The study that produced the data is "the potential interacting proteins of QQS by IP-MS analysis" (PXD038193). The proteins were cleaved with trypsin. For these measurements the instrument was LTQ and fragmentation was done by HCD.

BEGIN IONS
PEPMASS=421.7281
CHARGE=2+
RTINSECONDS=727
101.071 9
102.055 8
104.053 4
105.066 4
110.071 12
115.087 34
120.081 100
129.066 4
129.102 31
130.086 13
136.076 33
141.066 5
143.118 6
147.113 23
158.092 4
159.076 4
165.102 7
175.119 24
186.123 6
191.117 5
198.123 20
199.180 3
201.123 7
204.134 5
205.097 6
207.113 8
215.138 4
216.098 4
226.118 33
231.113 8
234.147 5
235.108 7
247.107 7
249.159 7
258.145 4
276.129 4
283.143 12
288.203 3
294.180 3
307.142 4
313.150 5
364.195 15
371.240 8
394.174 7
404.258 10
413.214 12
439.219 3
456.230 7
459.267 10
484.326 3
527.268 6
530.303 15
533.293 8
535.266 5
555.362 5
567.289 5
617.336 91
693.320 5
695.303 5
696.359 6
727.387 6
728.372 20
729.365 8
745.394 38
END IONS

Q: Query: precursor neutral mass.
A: In daltons, 841.442, from (m/z − 1.00728) × 2.

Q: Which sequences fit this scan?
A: PQSAGNIR, probability 99%

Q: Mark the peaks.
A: immonium Q = 101.071 | y1-NH3 = 158.092 | y1 = 175.119 | a2 = 198.123 | int(SAG) = 216.098 | b2 = 226.118 | y2 = 288.203 | b3 = 313.150 | y7-H2O^2 = 364.195 | prec-NH3^2 = 413.214 | y4 = 459.267 | y5 = 530.303 | y6 = 617.336 | y7-H2O = 727.387 | y7-NH3 = 728.372 | y7 = 745.394

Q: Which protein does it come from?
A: Eukaryotic translation initiation factor 5A-2 (ELF5A-2, Q93VP3), residues 20 to 27; the same sequence is also encoded elsewhere (other genes: 1).

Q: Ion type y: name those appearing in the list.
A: y1, y2, y4, y5, y6 and y7.

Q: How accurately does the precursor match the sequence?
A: Compared with the calculated m/z (421.7276), the error amounts to +1.2 ppm.